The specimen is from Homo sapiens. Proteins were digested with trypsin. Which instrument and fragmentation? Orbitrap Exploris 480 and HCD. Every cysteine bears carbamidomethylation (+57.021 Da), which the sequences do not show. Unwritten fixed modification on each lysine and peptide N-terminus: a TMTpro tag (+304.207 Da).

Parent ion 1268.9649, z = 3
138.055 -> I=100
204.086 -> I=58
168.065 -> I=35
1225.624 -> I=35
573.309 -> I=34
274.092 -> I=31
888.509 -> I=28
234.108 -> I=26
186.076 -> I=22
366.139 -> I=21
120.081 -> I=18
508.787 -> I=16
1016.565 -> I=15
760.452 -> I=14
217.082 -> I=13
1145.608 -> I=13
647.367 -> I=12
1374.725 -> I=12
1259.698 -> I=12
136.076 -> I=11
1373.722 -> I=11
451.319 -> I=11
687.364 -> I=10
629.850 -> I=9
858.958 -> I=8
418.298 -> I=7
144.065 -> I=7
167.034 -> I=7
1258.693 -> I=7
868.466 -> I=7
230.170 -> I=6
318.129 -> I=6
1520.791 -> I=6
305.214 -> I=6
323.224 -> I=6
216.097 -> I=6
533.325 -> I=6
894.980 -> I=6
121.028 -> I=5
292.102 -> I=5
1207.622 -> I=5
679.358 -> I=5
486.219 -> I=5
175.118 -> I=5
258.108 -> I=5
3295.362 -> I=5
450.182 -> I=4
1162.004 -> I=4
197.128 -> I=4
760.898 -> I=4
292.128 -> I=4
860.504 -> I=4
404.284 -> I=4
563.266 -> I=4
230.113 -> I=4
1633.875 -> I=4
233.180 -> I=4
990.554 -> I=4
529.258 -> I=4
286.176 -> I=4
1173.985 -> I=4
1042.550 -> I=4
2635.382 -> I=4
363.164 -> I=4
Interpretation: LDNLQQEIDFLTALYQAELSQM[Oxidation]QTQISETN, 90%
Theoretical neutral mass: 3803.8736 Da
Error: -0.2 ppm
Share of listed intensity explained: 32%
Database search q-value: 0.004
Assignments:
120.08 immonium F
136.08 immonium Y
216.10 y(2)-H2O
217.08 y(2)-NH3
234.11 y(2)
286.18 int LTA
305.21 whole tag
318.13 int SET
363.16 int YQA
418.30 b(1)
450.18 y(4)
486.22 int QEID
533.33 b(2)
563.27 y(5)
647.37 b(3)
760.45 b(4)
888.51 b(5)
1016.57 b(6)
1145.61 b(7)
1258.69 b(8)
1373.72 b(9)
1374.73 b(9) M+1
1520.79 b(10)
1633.88 b(11)